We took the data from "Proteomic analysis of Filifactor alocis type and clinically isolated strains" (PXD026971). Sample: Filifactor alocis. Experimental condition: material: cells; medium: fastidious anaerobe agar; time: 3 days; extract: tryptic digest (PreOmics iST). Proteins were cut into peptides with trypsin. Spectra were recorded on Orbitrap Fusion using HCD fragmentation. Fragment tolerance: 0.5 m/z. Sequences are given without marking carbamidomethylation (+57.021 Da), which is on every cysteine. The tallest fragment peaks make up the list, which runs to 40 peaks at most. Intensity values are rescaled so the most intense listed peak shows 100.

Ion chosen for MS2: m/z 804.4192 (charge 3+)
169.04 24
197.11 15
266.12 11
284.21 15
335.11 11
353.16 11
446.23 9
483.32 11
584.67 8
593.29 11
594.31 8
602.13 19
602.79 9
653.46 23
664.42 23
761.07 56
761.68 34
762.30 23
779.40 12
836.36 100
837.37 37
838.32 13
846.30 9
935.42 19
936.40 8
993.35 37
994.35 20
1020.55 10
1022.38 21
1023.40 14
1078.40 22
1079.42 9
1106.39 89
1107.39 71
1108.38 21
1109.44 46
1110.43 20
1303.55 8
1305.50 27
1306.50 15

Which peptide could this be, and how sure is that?
  ATVTADRMFIPVSSVGDAFGLTR, 99%

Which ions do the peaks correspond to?
  446.23 y4
  593.29 y5
  664.42 y6
  836.36 y8
  935.42 y9
  1022.38 y10
  1109.44 y11
  1305.50 y13
  653.46 y13 2+
  846.30 b8
  993.35 b9
  1106.39 b10
  602.13 b11 2+
  779.40 y7 or b15-H2O 2+
  837.37 y8 iso1
  936.40 y9 iso1
  994.35 b9 iso1
  1023.40 y10 iso1
  1107.39 b10 iso1
  1110.43 y11 iso1
  1306.50 y13 iso1